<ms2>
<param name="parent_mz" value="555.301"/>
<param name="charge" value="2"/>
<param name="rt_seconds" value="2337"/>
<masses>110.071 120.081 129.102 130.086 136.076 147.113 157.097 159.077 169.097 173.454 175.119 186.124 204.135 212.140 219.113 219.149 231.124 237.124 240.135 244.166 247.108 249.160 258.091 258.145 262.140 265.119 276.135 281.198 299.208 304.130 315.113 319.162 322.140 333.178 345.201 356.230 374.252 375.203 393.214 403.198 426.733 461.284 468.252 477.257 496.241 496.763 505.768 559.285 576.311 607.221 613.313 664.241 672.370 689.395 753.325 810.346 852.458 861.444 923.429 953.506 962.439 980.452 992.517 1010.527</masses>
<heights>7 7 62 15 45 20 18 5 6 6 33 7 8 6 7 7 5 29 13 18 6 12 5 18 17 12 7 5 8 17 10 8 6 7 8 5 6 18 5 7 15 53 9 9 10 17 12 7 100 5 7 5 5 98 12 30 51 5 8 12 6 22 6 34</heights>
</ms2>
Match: VGTYIDSAKR (near certain, 99%)
Mods: none; Molecular formula: C48H80N14O16; Monoisotopic mass: 1108.5877 Da; Matched intensity: 67%; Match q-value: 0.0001; Source protein: Outer membrane autotransporter barrel domain protein (HMPREF0397_1639, D5REK4); Organism: Fusobacterium nucleatum
Identified fragments: a2 (129.102), imm(Y) (136.076), b2 (157.097), int. GT (159.077), y1 (175.119), int. TY-CO (237.124), b3-H2O (240.135), int. TY-H2O (247.108), b3 (258.145), int. TY (265.119), int. GTY-H2O (304.130), int. GTY (322.140), y6++ (345.201), y3 (374.252), b4-H2O (403.198), y7++ (426.733), y4 (461.284), y8++ (477.257), y9-H2O++ (496.763), y9++ (505.768), y5-NH3 (559.285), y5 (576.311), y6-NH3 (672.370), y6 (689.395), y7 (852.458), y8 (953.506), y9-H2O (992.517), y9 (1010.527)
Likely interfering peptide: KGIGPC[Carbamidomethyl]YADK, 2+, precursor 554.78. Ions: y1 (147.113), b2 (186.124), y2 (262.140), b3 (299.208), y3 (333.178), b4 (356.230), y4 (496.241), b6 (613.313), y6 (753.325), y7 (810.346), y8 (923.429), b9 (962.439), y9 (980.452)

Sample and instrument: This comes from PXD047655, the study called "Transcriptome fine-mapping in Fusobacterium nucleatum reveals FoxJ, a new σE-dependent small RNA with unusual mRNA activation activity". Biological source: Fusobacterium nucleatum subsp. nucleatum ATCC 23726. Conditions of this sample: strain: ATCC 23726; material: cells; genome: NZ_CP028109.1. The protease used was trypsin. Instrument: Orbitrap Fusion; fragmentation: HCD.